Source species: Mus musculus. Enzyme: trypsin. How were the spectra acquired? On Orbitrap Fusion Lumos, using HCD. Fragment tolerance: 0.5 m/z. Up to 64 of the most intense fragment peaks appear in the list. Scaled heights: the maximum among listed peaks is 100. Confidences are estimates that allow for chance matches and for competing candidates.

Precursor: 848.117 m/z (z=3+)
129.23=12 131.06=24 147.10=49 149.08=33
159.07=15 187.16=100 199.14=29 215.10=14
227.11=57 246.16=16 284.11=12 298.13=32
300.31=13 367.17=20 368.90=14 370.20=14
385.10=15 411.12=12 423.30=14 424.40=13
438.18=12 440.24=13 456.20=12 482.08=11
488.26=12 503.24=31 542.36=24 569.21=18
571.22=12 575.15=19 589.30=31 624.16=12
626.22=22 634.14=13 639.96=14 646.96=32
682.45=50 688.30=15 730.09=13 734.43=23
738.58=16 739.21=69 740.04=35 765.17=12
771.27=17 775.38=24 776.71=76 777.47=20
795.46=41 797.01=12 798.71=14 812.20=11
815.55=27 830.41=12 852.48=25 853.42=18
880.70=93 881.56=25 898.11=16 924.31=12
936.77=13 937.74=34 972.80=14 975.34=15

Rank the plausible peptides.
1. TIPEASALGLILADSDEASGKGSLAR, 0.99

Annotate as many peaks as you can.
246.16 → y2
503.24 → y5
688.30 → y7
775.38 → y8
975.34 → y10
589.30 → y12^2
646.96 → y13^2
682.45 → y14^2
739.21 → y15^2
795.46 → y16^2
880.70 → y18^2
972.80 → y20^2
776.71 → y24^3
215.10 → b2
626.22 → b13^2
423.30 → b4-H2O
187.16 → a2
284.11 → a3

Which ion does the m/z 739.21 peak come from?
Peak at m/z 739.21, assigned y15^2: the last 15 residues (LADSDEASGKGSLAR), charge 2+.

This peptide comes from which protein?
PAN2-PAN3 deadenylation complex catalytic subunit Pan2 (Pan2, Q8BGF7), residues 585 to 610.